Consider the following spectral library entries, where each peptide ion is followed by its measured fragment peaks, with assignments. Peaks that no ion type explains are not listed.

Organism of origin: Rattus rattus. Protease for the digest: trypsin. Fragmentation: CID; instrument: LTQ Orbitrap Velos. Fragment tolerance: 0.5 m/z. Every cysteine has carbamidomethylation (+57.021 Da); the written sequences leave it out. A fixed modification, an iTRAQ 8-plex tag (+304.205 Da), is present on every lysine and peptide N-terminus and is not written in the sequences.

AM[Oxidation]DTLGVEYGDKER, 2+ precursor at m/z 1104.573
376.3 (123) "b(1)+"
638.3 (180) "b(3)+"
736.5 (655) "y(3)+"
737.6 (155) "y(3)+ M+1"
908.6 (157) "y(5)+"
1009.0 (999) "b(13)-NH3++ or b(13)-H2O++"
1071.7 (504) "y(6)+"
1137.6 (136) "b(8)+"
1182.6 (99) "y(7)-H2O+"
1200.6 (286) "y(7)+"
1201.7 (120) "y(7)+ M+1"
1300.7 (94) "b(9)+"
1356.7 (318) "y(9)+"
1357.7 (254) "b(10)+"
1469.8 (111) "y(10)+"
1470.8 (83) "y(10)+ M+1"
1472.6 (281) "b(11)+"
1473.6 (128) "b(11)+ M+1"
1570.8 (604) "y(11)+"
1571.8 (455) "y(11)+ M+1"
1685.8 (143) "y(12)+"
1686.8 (87) "y(12)+ M+1"
1905.0 (195) "b(12)+"
P(correct): 99%

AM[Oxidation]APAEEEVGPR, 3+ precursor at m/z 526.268
175.1 (133) "y(1)+"
272.2 (183) "y(2)+"
329.3 (575) "y(3)+"
376.3 (306) "b(1)+"
428.3 (243) "y(4)+"
446.2 (111) "b(6)++"
492.4 (850) "y(9)++"
557.3 (215) "y(5)+"
575.2 (396) "b(8)++"
594.3 (999) "b(3)+"
595.4 (95) "b(3)+ M+1"
624.8 (571) "b(9)++"
653.4 (341) "b(10)++"
686.4 (315) "y(6)+"
687.5 (80) "y(6)+ M+1"
762.5 (193) "b(5)+"
815.5 (186) "y(7)+"
891.5 (94) "b(6)+"
983.6 (177) "y(9)+"
1149.5 (84) "b(8)+"
P(correct): 99%

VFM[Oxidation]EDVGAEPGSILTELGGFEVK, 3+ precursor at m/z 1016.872
404.4 (37) "b(1)+"
451.4 (252) "y(1)+"
550.4 (158) "y(2)+"
661.5 (36) "y(3)-H2O+"
679.5 (141) "y(3)+"
698.5 (68) "b(3)+"
761.7 (41) "b(12)-H2O++"
818.2 (148) "b(13)-H2O++"
826.7 (205) "y(4)+"
876.3 (91) "y(14)++"
883.7 (481) "y(5)+ or b(14)++"
940.7 (659) "y(6)+"
941.6 (204) "y(6)+ M+1"
1041.6 (209) "b(6)+"
1042.6 (87) "b(6)+ M+1"
1053.7 (169) "y(7)+"
1054.8 (118) "y(7)+ M+1"
1083.9 (88) "b(18)++"
1169.6 (194) "b(8)+"
1170.6 (84) "b(8)+ M+1"
1182.7 (72) "y(8)+"
1183.6 (43) "y(8)+ M+1"
1185.9 (64) "b(20)++"
1283.7 (83) "y(9)+"
1284.7 (36) "y(9)+ M+1"
1298.7 (999) "b(9)+"
1299.7 (627) "b(9)+ M+1"
1396.8 (43) "y(10)+"
1652.8 (77) "b(13)+"
1653.7 (93) "b(13)+ M+1"
1765.9 (65) "b(14)+"
1766.8 (59) "b(14)+ M+1"
P(correct): 99%

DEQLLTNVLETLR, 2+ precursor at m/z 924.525
389.3 (141) "y(3)+"
420.3 (999) "b(1)+"
421.4 (132) "b(1)+ M+1"
518.4 (97) "y(4)+"
521.3 (106) "a(2)+"
549.3 (320) "b(2)+"
631.5 (189) "y(5)+"
677.4 (646) "b(3)+"
678.5 (167) "b(3)+ M+1"
730.6 (140) "y(6)+"
762.6 (215) "a(4)+"
790.6 (708) "b(4)+"
791.6 (219) "b(4)+ M+1"
844.6 (358) "y(7)+"
845.6 (195) "y(7)+ M+1"
875.6 (155) "a(5)+"
945.6 (571) "y(8)+"
946.6 (343) "y(8)+ M+1"
986.6 (116) "b(6)-H2O+"
1004.7 (97) "b(6)+"
1058.7 (740) "y(9)+"
1059.7 (402) "y(9)+ M+1"
1118.7 (189) "b(7)+"
1119.7 (119) "b(7)+ M+1"
1171.7 (417) "y(10)+"
1172.7 (272) "y(10)+ M+1"
1217.7 (246) "b(8)+"
1218.7 (144) "b(8)+ M+1"
1282.8 (115) "y(11)-NH3+"
1299.8 (381) "y(11)+"
1300.8 (244) "y(11)+ M+1"
1330.8 (105) "b(9)+"
1331.7 (82) "b(9)+ M+1"
1428.8 (688) "y(12)+"
1429.8 (529) "y(12)+ M+1"
1459.8 (137) "b(10)+"
1460.8 (93) "b(10)+ M+1"
P(correct): 99%

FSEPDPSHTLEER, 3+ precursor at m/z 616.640
175.2 (50) "y(1)+"
304.3 (309) "y(2)+"
384.0 (229) "y(6)-H2O++"
393.0 (160) "y(6)++"
433.3 (58) "y(3)+"
436.4 (52) "y(7)++"
452.4 (152) "b(1)+"
475.9 (323) "y(8)-H2O++"
485.0 (942) "y(8)++"
521.3 (42) "b(2)-H2O+"
539.3 (48) "b(2)+"
546.3 (126) "y(4)+"
547.3 (42) "y(4)+ M+1"
591.0 (412) "y(10)++"
629.3 (51) "y(5)-H2O+"
640.5 (52) "a(3)+"
647.4 (463) "y(5)+"
648.4 (146) "y(5)+ M+1"
650.4 (102) "b(3)-H2O+"
651.6 (48) "b(3)-H2O+ M+1"
668.5 (499) "b(3)+"
669.4 (122) "b(3)+ M+1"
773.2 (224) "b(11)++"
784.5 (136) "y(6)+"
785.5 (58) "y(6)+ M+1"
871.5 (88) "y(7)+"
880.5 (999) "b(5)+"
881.5 (371) "b(5)+ M+1"
968.6 (154) "y(8)+"
969.6 (70) "y(8)+ M+1"
1046.6 (64) "b(7)-H2O+"
1064.7 (69) "b(7)+"
P(correct): 99%

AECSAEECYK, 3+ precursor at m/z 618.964
307.8 (66) "y(2)++"
376.3 (174) "b(1)+"
387.7 (98) "y(3)++"
403.4 (112) "b(5)-H2O++"
412.2 (61) "b(5)++"
434.4 (51) "y(1)-NH3+"
451.4 (999) "y(1)+"
452.3 (151) "y(1)+ M+1"
476.8 (162) "b(6)++"
505.3 (309) "b(2)+"
516.7 (77) "y(5)++"
532.3 (68) "b(7)-H2O++"
541.3 (291) "b(7)++"
552.4 (60) "y(6)++"
665.3 (118) "b(3)+"
734.5 (66) "b(4)-H2O+"
752.4 (151) "b(4)+"
774.5 (390) "y(3)+"
805.5 (48) "b(5)-H2O+"
823.5 (402) "b(5)+"
824.5 (125) "b(5)+ M+1"
903.5 (172) "y(4)+"
904.6 (68) "y(4)+ M+1"
952.5 (305) "b(6)+"
953.5 (98) "b(6)+ M+1"
1081.6 (123) "b(7)+"
1082.7 (55) "b(7)+ M+1"
1241.5 (107) "b(8)+"
P(correct): 99%